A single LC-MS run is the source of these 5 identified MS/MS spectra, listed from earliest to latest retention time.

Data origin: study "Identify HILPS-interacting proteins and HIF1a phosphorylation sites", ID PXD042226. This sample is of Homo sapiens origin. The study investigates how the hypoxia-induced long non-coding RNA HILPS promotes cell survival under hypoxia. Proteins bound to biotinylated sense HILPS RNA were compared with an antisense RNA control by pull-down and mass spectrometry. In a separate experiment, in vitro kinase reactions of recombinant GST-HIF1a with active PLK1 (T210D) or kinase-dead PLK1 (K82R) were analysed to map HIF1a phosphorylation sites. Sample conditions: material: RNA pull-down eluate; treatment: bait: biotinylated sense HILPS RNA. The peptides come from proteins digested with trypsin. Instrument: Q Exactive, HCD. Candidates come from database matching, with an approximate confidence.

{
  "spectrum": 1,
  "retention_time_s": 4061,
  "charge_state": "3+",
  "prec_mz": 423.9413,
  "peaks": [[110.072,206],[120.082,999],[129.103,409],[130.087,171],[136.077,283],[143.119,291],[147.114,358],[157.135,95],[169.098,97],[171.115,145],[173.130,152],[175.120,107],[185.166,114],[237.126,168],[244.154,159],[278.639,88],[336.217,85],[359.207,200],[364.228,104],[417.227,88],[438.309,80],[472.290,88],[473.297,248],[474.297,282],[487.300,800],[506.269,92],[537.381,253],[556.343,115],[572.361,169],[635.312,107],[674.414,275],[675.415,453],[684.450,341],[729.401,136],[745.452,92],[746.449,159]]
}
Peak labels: 147.11: y1 +K, 487.30: y4 +PSR, 244.15: y4 2+, 473.30: y8 2+, 438.31: b4, 537.38: b5 +V, 684.45: b6 +F, 129.10: y1-H2O, 130.09: y1-NH3, 120.08: imm F
Best match: KPVIVFVPSRK (confidence 99%)
Modifications: none
Chemical formula: C61H104N16O13
Calculated mass: 1268.7969 Da
Mass error: +4.1 ppm
Source protein: U5 small nuclear ribonucleoprotein 200 kDa helicase (SNRNP200, O75643)

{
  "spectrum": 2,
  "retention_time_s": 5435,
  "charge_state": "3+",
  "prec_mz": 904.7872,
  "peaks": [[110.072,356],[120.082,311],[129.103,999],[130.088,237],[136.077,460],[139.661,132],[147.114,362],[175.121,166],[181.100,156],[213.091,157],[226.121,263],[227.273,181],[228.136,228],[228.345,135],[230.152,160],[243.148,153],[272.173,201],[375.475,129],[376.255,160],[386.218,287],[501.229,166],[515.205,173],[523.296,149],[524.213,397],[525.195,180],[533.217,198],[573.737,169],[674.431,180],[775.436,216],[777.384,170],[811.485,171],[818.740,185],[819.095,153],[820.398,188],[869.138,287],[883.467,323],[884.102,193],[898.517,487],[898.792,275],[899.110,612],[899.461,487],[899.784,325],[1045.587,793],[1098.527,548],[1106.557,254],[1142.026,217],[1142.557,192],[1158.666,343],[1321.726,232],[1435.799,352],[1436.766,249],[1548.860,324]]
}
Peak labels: 147.11: y1 +K, 376.26: y3 +TK, 674.43: y6 +AQV, 811.49: y7 +H, 898.52: y8 +S, 1045.59: y9 +F, 523.30: y9 2+, 1158.67: y10 +I, 1321.73: y11 +Y, 1435.80: y12 +N, 1548.86: y13 +L, 1106.56: y19 2+, 501.23: b4, 533.22: b9 2+, 129.10: y1-H2O, 130.09: y1-NH3, 524.21: b9-H2O 2+, 573.74: b10-H2O 2+, 898.79: precursor-H2O 3+, 899.11: precursor-NH3 3+, 228.14: LN internal, 230.15: TK internal, 243.15: NK internal, 110.07: imm H, 120.08: imm F, 136.08: imm Y
Best match: EENKSDM[Oxidation]NTVLNYIFSHAQVTKK (confidence 99%)
Modifications: oxidation on M7
Chemical formula: C117H186N32O40S
Calculated mass: 2711.3225 Da
Mass error: +6.4 ppm
Source protein: Acetyl-CoA carboxylase 1 (ACACA, Q13085)

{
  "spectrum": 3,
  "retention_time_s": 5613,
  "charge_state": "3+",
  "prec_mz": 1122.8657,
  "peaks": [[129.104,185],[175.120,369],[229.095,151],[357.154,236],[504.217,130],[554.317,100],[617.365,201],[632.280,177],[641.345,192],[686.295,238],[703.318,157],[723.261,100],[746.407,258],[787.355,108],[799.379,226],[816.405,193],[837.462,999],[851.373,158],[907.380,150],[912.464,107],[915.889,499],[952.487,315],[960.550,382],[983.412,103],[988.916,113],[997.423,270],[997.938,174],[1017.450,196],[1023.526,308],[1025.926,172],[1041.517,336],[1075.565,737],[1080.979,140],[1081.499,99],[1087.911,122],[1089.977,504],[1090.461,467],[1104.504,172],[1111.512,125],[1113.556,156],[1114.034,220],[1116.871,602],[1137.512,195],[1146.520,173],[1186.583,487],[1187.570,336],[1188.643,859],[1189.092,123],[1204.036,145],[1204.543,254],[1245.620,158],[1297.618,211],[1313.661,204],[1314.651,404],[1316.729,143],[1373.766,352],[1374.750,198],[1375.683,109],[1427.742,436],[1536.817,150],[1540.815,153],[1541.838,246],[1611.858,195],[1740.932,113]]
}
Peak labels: 175.12: y1 +R, 617.37: y5, 746.41: y6 +E, 960.55: y8 +TI, 1075.57: y9 +D, 1188.64: y10 +I, 1316.73: y11 +K, 1373.77: y12 +G, 1536.82: y13 +Y, 1313.66: y21 2+, 1041.52: y25 3+, 851.37: b13 2+, 915.89: b14 2+ +E, 997.42: b15 2+ +Y, 1025.93: b16 2+ +G, 1089.98: b17 2+ +K, 1146.52: b18 2+ +I, 1204.04: b19 2+ +D, 723.26: b6-H2O, 907.38: b14-NH3 2+, 988.92: b15-NH3 2+, 1080.98: b17-H2O 2+, 1137.51: b18-H2O 2+, 1116.87: precursor-H2O 3+, 1204.54: b19 2+ isotope
Best match: EDTEEHHLRDYFEEYGKIDTIEIITDR (confidence 90%)
Modifications: none
Chemical formula: C147H220N38O53
Calculated mass: 3365.5688 Da
Mass error: +1.9 ppm
Source protein: Heterogeneous nuclear ribonucleoproteins A2/B1 (HNRNPA2B1, P22626)

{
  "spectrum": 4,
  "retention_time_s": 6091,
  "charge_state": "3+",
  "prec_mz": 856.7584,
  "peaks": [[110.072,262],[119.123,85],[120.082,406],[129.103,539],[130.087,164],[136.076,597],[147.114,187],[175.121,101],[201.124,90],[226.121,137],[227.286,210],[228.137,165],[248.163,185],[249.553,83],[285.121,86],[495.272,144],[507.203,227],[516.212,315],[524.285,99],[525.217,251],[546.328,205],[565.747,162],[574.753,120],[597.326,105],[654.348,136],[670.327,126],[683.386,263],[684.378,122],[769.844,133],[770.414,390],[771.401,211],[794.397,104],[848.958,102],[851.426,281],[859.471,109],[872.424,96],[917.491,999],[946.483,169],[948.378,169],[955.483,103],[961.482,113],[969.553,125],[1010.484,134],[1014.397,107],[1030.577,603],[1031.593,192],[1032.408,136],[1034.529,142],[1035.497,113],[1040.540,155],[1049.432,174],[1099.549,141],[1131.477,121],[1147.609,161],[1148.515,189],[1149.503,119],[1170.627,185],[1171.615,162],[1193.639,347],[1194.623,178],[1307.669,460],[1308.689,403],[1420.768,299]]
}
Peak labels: 147.11: y1 +K, 248.16: y2 +T, 546.33: y5 +AQV, 683.39: y6 +H, 770.41: y7 +S, 917.49: y8 +F, 1030.58: y9 +I, 1193.64: y10 +Y, 597.33: y10 2+, 1307.67: y11 +N, 654.35: y11 2+, 1420.77: y12 +L, 1034.53: y18 2+, 948.38: b8, 1049.43: b9 +T, 525.22: b9 2+, 1148.52: b10 +V, 574.75: b10 2+, 769.84: b13 2+ +LNY, 129.10: y1-H2O, 130.09: y1-NH3, 859.47: y15-NH3 2+, 1032.41: b9-NH3, 516.21: b9-H2O 2+, 1131.48: b10-NH3, 565.75: b10-H2O 2+, 201.12: TV internal, 228.14: LN internal, 110.07: imm H, 120.08: imm F, 136.08: imm Y
Best match: EENKSDMNTVLNYIFSHAQVTK (confidence 99%)
Modifications: none
Chemical formula: C111H174N30O38S
Calculated mass: 2567.2326 Da
Mass error: +8.1 ppm
Source protein: Acetyl-CoA carboxylase 1 (ACACA, Q13085)

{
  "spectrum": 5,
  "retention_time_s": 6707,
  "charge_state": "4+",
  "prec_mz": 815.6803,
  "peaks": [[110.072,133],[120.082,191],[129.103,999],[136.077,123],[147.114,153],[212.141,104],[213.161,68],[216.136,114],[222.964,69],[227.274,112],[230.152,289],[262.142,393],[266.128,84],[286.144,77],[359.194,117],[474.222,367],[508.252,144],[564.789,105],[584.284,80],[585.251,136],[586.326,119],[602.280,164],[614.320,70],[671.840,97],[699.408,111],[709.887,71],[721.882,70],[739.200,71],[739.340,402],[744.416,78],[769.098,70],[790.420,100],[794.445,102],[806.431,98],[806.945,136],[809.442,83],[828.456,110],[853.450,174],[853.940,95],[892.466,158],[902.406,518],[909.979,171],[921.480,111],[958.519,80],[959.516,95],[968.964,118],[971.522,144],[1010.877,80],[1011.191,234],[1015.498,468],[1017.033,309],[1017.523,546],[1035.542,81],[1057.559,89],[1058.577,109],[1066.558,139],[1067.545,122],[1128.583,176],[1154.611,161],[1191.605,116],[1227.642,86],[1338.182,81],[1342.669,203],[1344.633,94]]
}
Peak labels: 147.11: y1 +K, 262.14: y2 +D, 474.22: y4 +PD, 602.28: y5 +Q, 739.34: y6 +H, 902.41: y7 +Y, 1015.50: y8 +L, 508.25: y8 2+, 1128.58: y9 +I, 564.79: y9 2+, 1227.64: y10 +V, 614.32: y10 2+, 1342.67: y11 +D, 671.84: y11 2+, 806.43: y14 2+ +GLV, 921.48: y16 2+ +TE, 790.42: y27 4+, 230.15: b2 +TK, 359.19: b3 +E, 586.33: b5 +NI, 699.41: b6 +L, 828.46: b7 +E, 1191.61: b10 +EFS, 709.89: b12 2+ +KV, 853.45: b15 2+ +TEG, 909.98: b16 2+ +L, 959.52: b17 2+ +V, 1017.03: b18 2+ +D, 1066.56: b19 2+ +V, 129.10: y1-H2O, 585.25: y5-NH3, 212.14: b2-H2O, 1057.56: b19-H2O 2+, 213.16: LV internal, 216.14: SK internal, 266.13: HQ internal, 110.07: imm H, 120.08: imm F, 136.08: imm Y
Best match: TKENILEEFSKVTEGLVDVILYHQPDDK (confidence 99%)
Modifications: none
Chemical formula: C146H231N35O49
Calculated mass: 3258.6660 Da
Mass error: +8.0 ppm
Source protein: Heterogeneous nuclear ribonucleoprotein R (HNRNPR, O43390)